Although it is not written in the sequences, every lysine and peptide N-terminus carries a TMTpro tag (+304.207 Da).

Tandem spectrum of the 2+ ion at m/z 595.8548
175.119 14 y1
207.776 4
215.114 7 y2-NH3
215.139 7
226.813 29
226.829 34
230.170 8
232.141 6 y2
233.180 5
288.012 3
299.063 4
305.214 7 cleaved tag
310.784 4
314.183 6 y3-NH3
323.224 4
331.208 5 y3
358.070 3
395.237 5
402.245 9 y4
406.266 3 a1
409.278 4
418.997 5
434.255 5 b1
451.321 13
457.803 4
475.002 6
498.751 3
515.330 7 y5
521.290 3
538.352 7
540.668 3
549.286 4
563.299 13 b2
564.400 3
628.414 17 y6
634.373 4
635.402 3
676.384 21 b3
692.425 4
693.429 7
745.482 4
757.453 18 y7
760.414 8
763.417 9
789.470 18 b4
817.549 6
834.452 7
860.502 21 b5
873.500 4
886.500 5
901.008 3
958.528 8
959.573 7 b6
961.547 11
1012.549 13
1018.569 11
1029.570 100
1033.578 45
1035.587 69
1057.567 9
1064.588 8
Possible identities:
#1 EELLAVGR - near certain
Mods: only the fixed ones; Chemical formula: C46[13C]7H92N12[15N]2O16; Monoisotopic mass: 1189.6991 Da; Intensity explained: 27%; Bonds covered: 7 of 7; Observed mass: 1189.695 Da; Order not fixed by the main ion series: none

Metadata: Digestion of the proteins employed trypsin. Data were collected on Orbitrap Fusion Lumos.